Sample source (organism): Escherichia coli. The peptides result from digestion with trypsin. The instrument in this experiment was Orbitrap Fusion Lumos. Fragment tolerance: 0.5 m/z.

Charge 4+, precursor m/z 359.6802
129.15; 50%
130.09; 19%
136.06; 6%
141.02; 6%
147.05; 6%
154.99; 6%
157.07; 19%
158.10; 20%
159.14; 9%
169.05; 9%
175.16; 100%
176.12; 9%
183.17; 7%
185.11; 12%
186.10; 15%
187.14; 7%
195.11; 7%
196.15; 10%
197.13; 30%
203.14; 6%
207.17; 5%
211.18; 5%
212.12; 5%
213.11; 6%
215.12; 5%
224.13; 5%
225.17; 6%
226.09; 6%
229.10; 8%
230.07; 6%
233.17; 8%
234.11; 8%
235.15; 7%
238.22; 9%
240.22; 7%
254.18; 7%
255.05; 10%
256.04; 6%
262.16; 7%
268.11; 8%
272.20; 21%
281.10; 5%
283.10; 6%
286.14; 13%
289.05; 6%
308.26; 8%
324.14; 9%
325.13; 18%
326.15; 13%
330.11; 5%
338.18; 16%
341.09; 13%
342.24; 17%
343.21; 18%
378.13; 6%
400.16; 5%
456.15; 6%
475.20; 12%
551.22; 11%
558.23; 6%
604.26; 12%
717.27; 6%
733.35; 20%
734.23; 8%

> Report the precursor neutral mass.
The m/z less the proton mass (1.00728), all multiplied by 4, is 1434.692 Da.

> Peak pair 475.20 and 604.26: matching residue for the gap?
Difference 129.06, in line with glutamate (E) (residue mass 129.04).

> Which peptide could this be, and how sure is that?
* QLTTMKEEHYR (0.99)

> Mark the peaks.
175.16 -> y1; 733.35 -> y5; 158.10 -> y1-NH3; 157.07 -> y1-H2O; 343.21 -> b3; 338.18 -> y2; 604.26 -> y4; 475.20 -> y3; 238.22 -> y3++; 734.23 -> y5 isotope; 136.06 -> imm(Y); 225.17 -> b2-NH3; 224.13 -> b2-H2O

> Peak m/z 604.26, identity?
Peak at m/z 604.26, assigned y4: the last 4 residues (EHYR), charge 1+.